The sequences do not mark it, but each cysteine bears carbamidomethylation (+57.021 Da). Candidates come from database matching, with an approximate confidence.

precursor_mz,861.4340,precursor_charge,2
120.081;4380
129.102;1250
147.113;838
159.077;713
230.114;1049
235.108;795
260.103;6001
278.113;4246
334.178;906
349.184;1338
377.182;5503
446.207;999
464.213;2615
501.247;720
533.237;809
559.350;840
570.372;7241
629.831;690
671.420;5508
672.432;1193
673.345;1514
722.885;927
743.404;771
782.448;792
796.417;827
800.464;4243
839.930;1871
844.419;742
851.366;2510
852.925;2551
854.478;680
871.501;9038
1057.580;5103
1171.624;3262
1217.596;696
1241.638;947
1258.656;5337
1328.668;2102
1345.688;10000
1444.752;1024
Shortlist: {"[Carbamyl]-SFVSSNWAETPRLGK": "secure, 99%"}
Molecular formula: C76H116N22O24
Calculated monoisotopic mass: 1720.8533 Da
Order not shown by the fragments: P11-G14
What each peak is:
mz,ion
1345.688,y12
871.501,y8
570.372,y5
260.103,b2-H2O
671.420,y6
377.182,b3
1258.656,y11
1057.580,y9
120.081,imm(F)
278.113,b2
800.464,y7
1171.624,y10
464.213,b4
852.925,precursor-NH3²⁺
851.366,b7
1328.668,y12-NH3
673.345,y12²⁺
349.184,a3
129.102,y1-H2O
1444.752,y13
446.207,b4-H2O
1241.638,y11-NH3
722.885,y13²⁺
334.178,internal FVS
147.113,y1
796.417,y14²⁺
533.237,b5-H2O
782.448,y7-H2O
629.831,y11²⁺
854.478,y8-NH3

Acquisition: Organism: Homo sapiens. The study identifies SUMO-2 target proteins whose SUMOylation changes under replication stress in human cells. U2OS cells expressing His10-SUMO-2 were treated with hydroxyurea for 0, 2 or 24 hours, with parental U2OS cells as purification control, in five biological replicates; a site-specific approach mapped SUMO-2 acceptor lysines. Experimental condition: strain: U2OS; treatment: untreated; time: 0 h; extract: His10-SUMO-2 conjugate purification (denaturing). The proteins were cleaved with trypsin. Ions fragmented via HCD.